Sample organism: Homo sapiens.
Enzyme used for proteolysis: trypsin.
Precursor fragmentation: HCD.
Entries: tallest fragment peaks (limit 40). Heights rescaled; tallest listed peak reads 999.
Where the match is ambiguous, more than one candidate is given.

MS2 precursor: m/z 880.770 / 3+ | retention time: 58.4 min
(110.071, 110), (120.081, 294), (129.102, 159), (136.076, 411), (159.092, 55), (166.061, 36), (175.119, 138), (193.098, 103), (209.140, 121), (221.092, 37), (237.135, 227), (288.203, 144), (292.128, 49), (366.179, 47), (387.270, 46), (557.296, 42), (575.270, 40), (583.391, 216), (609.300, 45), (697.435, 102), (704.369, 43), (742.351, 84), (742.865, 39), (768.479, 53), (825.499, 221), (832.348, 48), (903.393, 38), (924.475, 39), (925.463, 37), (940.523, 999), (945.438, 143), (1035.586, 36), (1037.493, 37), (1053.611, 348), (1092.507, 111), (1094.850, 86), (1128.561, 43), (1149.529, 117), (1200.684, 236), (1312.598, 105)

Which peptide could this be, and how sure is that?
DSWKEDALFGYQFLN[+0.9840]GANPVVLR, strong, 90%

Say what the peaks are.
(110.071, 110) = unassigned, (120.081, 294) = Imm-F, (129.102, 159) = unassigned, (136.076, 411) = Imm-Y, (159.092, 55) = Imm-W, (166.061, 36) = unassigned, (175.119, 138) = y1, (193.098, 103) = int GY-CO, (209.140, 121) = unassigned, (221.092, 37) = int GY, (237.135, 227) = unassigned, (288.203, 144) = y2, (292.128, 49) = int YQ, (366.179, 47) = unassigned, (387.270, 46) = y3, (557.296, 42) = unassigned, (575.270, 40) = b10^2+, (583.391, 216) = y5, (609.300, 45) = unassigned, (697.435, 102) = y6, (704.369, 43) = unassigned, (742.351, 84) = unassigned, (742.865, 39) = unassigned, (768.479, 53) = y7, (825.499, 221) = y8, (832.348, 48) = b7, (903.393, 38) = unassigned, (924.475, 39) = unassigned, (925.463, 37) = unassigned, (940.523, 999) = y9, (945.438, 143) = b8, (1035.586, 36) = unassigned, (1037.493, 37) = unassigned, (1053.611, 348) = y10, (1092.507, 111) = b9, (1094.850, 86) = unassigned, (1128.561, 43) = unassigned, (1149.529, 117) = b10, (1200.684, 236) = y11, (1312.598, 105) = b11

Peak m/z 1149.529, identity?
The signal at m/z 1149.529 is annotated b10: the first 10 residues (DSWKEDALFG), charge 1+.

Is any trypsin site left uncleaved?
1 altogether: after K4.

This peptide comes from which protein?
Polyunsaturated fatty acid lipoxygenase ALOX15 (ALOX15, P16050), residues 220 to 242.